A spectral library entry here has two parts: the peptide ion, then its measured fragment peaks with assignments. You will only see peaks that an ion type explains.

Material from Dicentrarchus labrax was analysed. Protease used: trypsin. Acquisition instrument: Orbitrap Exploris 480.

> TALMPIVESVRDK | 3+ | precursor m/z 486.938
(521.7983, 100) y9++
(145.0972, 86) a2
(832.4528, 57) y7
(173.0921, 54) b2
(183.1491, 44) PI-CO internal
(1042.5891, 35) y9
(733.3832, 34) y6
(211.1438, 27) PI internal
(286.1759, 20) b3
(217.1367, 19) LM-CO internal
(587.3184, 17) y10++
(945.5381, 15) y8
(604.3427, 15) y5
(310.2127, 8) PIV internal
(342.1837, 7) LMP internal
(185.1281, 7) AL internal
(473.2717, 6) y8++
(245.1319, 5) LM internal
(157.1337, 4) AL-CO internal
(416.7310, 4) y7++
(643.8624, 4) y11++
(715.3766, 3) y6-H2O
(514.2698, 3) b5
(517.3111, 3) y4
(229.0999, 2) MP internal
(268.1667, 2) b3-H2O
(512.7934, 2) y9-H2O++
(262.1404, 2) y2
(814.4442, 2) y7-H2O
(815.4255, 2) y7-NH3
(358.1906, 2) y6-H2O++
(439.2550, 2) PIVE internal
(147.1133, 1) y1
(130.0862, 1) y1-NH3
(129.1031, 1) y1-H2O
(201.1055, 1) MP-CO internal
(316.1695, 1) ALM internal
Confidence in the match: 99%

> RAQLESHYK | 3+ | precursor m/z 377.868
(356.2040, 100) b3
(129.1023, 66) y1-H2O
(147.1130, 40) y1
(469.2882, 40) b4
(534.2671, 38) y4
(228.1458, 33) b2
(310.1762, 28) y2
(663.3120, 25) y5
(441.2940, 24) a4
(130.0863, 23) y1-NH3
(136.0755, 20) Imm-Y
(328.2098, 18) a3
(447.2351, 17) y3
(178.6056, 16) b3++
(388.1605, 15) SHY internal
(336.1290, 15) ESH-H2O internal
(372.1945, 13) prec-NH3+++
(452.2656, 12) b4-NH3
(354.1407, 11) ESH internal
(267.6388, 11) y4++
(598.3357, 10) b5
(339.1809, 9) b3-NH3
(685.3661, 8) b6
Confidence in the match: 99%

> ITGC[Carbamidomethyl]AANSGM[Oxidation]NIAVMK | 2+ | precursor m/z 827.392
(133.0428, 100) Imm-C(cam)
(278.1547, 97) y2
(1080.5162, 82) y10
(1151.5538, 72) y11
(966.4747, 62) y9
(448.2585, 60) y4
(147.1127, 56) y1
(215.1389, 55) b2
(187.1438, 54) a2
(1087.5513, 48) y11-CH4SO
(1222.5905, 47) y12
(879.4418, 46) y8
(129.1020, 43) y1-H2O
(1016.5210, 41) y10-CH4SO
(390.1438, 36) TGC[Carbamidomethyl]A internal
(377.2210, 35) y3
(289.0965, 35) GC[Carbamidomethyl]A internal
(902.4748, 31) y9-CH4SO
(319.1064, 31) TGC[Carbamidomethyl] internal
(254.1492, 29) b3-H2O
(1439.6429, 24) y14
(130.0861, 23) y1-NH3
Confidence in the match: 99%